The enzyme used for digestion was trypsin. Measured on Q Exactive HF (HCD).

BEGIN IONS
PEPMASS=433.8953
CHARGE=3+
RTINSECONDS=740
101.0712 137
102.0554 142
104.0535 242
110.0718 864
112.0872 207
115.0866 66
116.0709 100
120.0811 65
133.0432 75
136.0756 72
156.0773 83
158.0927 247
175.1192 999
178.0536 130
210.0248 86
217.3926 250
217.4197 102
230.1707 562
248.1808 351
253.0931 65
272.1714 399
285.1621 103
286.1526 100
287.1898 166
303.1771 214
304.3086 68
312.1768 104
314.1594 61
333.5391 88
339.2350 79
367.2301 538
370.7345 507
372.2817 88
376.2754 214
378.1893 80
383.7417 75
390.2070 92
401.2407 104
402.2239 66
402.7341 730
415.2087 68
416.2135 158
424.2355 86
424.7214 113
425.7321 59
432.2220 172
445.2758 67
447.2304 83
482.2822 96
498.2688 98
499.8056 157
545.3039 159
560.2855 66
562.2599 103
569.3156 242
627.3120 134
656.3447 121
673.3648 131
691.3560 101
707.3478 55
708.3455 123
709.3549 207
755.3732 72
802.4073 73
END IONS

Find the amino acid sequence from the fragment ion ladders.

Precursor at m/z 433.8953 and 3+, hence neutral mass 1298.664 Da.

From the C-terminus, the y series, with water plus one proton (19.018) as its origin:
y1 175.1192: +156.1014 = R
y2 303.1771: +128.0579 = Q
y3 432.2220: +129.0449 = E
y4 545.3039: +113.0819 = L/I
y5 673.3648: +128.0609 = Q
y6 802.4073: +129.0425 = E
Last y -> MH+ (whole peptide): 497.26 = a gap that could be H + M, after taking off the terminal +229.16

Take a proton (1.007) as the start and read the b series from the N-terminus:
b1 367.2301: +366.2228 = H with the terminal +229.16
b2 498.2688: +131.0387 = M
b3 627.3120: +129.0432 = E
b4 755.3732: +128.0612 = Q

Match = [TMT6plex]-HMEQIEQR, mass (calc.) = 1298.660 Da. These steps cannot tell L from I.

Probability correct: 99%
Peaks accounted for: {"101.07": "immonium Q", "102.06": "immonium E", "104.05": "immonium M", "110.07": "immonium H", "112.09": "immonium R-NH3", "158.09": "y1-NH3", "175.12": "y1", "230.17": "intact tag", "286.15": "y2-NH3", "303.18": "y2", "314.16": "b3++", "339.24": "a1", "367.23": "b1", "378.19": "b4++", "425.73": "b5-H2O++", "432.22": "y3", "498.27": "b2", "545.30": "y4", "627.31": "b3", "656.34": "y5-NH3", "673.36": "y5", "755.37": "b4", "802.41": "y6"}